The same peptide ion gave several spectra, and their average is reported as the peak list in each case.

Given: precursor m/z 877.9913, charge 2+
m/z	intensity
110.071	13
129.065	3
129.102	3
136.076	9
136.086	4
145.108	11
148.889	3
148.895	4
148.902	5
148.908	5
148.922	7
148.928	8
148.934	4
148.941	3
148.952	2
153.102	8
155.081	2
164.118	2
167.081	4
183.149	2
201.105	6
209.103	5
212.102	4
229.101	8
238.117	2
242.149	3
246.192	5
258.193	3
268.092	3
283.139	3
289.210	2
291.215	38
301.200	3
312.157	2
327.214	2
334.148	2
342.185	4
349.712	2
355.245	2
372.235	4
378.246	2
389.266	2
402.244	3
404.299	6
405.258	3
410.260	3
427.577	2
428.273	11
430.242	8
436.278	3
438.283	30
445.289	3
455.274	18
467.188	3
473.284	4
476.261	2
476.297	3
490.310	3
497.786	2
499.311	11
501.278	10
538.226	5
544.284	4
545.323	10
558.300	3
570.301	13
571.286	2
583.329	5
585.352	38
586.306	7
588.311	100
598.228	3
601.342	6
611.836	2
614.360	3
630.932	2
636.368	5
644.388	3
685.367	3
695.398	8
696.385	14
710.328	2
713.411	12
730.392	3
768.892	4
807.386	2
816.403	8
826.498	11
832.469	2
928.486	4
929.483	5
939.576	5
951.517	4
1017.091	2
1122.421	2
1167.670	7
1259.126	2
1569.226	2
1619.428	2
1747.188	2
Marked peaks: 291.215 = y1 +K(itraq4), 438.283 = y2 +F, 585.352 = y3 +F, 713.411 = y4 +Q, 826.498 = y5 +L, 939.576 = y6 +L, 1167.670 = y8 +PM, 258.193 = b1 +(itraq4)-L, 372.235 = b2 +N, 473.284 = b3 +T, 588.311 = b4 +D, 685.367 = b5 +P, 816.403 = b6 +M, 929.483 = b7 +L, 695.398 = y4-H2O, 696.385 = y4-NH3, 455.274 = b3-H2O, 570.301 = b4-H2O, 571.286 = b4-NH3, 445.289 = a3, 201.105 = int PM-CO, 229.101 = int PM, 242.149 = int LQ, 342.185 = int PML, 583.329 = int PMLLQ, 730.392 = int PMLLQF, 145.108 = whole tag
Best match: (itraq4)-LNTDPMLLQFFK(itraq4)
Posterior probability: 99%
Lower-ranked matches: n/a
Modified residues: an iTRAQ 4-plex tag on the N-terminus and an iTRAQ 4-plex tag on K12
Matched intensity: 56%
Residues the ladder does not order: none

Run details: The sample was prepared from Plasmodium falciparum. Dissociation method: HCD.